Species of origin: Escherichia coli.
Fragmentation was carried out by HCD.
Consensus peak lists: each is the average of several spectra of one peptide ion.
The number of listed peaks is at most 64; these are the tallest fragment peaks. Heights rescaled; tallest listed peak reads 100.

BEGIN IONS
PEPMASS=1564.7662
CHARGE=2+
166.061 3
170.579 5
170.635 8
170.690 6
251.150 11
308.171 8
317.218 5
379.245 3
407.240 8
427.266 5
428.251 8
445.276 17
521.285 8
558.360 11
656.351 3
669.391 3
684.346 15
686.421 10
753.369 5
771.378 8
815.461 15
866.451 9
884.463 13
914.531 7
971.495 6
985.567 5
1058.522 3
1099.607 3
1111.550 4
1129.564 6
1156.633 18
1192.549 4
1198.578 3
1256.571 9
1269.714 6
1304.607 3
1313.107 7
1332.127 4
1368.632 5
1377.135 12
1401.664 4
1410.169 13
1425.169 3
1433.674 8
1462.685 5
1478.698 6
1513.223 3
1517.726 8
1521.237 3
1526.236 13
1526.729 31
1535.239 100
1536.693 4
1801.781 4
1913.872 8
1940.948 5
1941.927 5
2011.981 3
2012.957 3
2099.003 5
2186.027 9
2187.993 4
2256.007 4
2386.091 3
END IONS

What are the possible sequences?
IHGVNYSISSAC(cam)ATSAHCIGNAVEQIQLGK
Probability: 0.99
Next best: none

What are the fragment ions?
317.218,y3 +LGK
445.276,y4 +Q
558.360,y5 +I
686.421,y6 +Q
815.461,y7 +E
914.531,y8 +V
985.567,y9 +A
1099.607,y10 +N
1156.633,y11 +G
1269.714,y12 +I
251.150,b2 +IH
308.171,b3 +G
407.240,b4 +V
521.285,b5 +N
684.346,b6 +Y
771.378,b7 +S
884.463,b8 +I
971.495,b9 +S
1058.522,b10 +S
1129.564,b11 +A
427.266,y4-H2O
428.251,y4-NH3
669.391,y6-NH3
753.369,b7-H2O
866.451,b8-H2O
1111.550,b11-H2O
379.245,a4
656.351,a6

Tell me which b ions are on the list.
b2, b3, b4, b5, b6, b7, b8, b9, b10 and b11.

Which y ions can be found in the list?
y3, y4, y5, y6, y7, y8, y9, y10, y11 and y12.